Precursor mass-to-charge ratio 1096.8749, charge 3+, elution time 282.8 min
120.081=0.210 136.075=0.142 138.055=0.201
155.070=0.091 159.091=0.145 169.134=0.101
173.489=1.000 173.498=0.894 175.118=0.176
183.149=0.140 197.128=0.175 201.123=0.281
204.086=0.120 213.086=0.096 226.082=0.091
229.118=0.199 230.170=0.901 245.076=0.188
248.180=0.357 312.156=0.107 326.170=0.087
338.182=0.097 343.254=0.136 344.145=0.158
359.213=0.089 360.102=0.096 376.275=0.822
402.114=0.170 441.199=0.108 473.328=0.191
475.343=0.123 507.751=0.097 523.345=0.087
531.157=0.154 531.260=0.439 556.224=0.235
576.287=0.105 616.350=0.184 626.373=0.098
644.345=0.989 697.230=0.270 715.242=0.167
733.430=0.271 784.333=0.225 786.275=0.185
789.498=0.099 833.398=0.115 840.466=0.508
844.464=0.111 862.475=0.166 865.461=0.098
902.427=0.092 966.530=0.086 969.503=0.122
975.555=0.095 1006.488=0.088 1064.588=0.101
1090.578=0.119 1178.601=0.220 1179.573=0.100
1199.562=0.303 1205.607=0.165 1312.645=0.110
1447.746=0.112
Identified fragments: 644.345 b4; 230.170 cleaved tag; 840.466 b6; 531.260 b3; 1199.562 b9; 733.430 y4; 556.224 internal PVEDD; 616.350 a4; 862.475 y5; 1205.607 y8; 344.145 internal VED; 969.503 b7; 1090.578 y7; 1447.746 y10; 844.464 y5-H2O; 1312.645 b10; 441.199 internal PVED; 360.102 internal EDD; 975.555 y6; 326.170 internal PVE
First choice: [TMT6plex]-DGELPVEDDIDLSDVELDDLEK[TMT6plex]DEL
Chance of being right: 98%
Also possible: none
Modified residues: a TMT 6/10/11-plex tag on the N-terminus and a TMT 6/10/11-plex tag on K22
Monoisotopic mass: 3287.6074 Da
Share of listed intensity explained: 38%
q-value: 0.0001
Neutral mass: 3287.603 Da

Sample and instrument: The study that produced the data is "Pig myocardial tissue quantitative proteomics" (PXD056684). The biological source of the sample is Sus scrofa domesticus. The sample: strain: Large White; material: myocardial tissue. Protease used: trypsin. The measurements used Orbitrap Fusion as the mass spectrometer and HCD for fragmentation.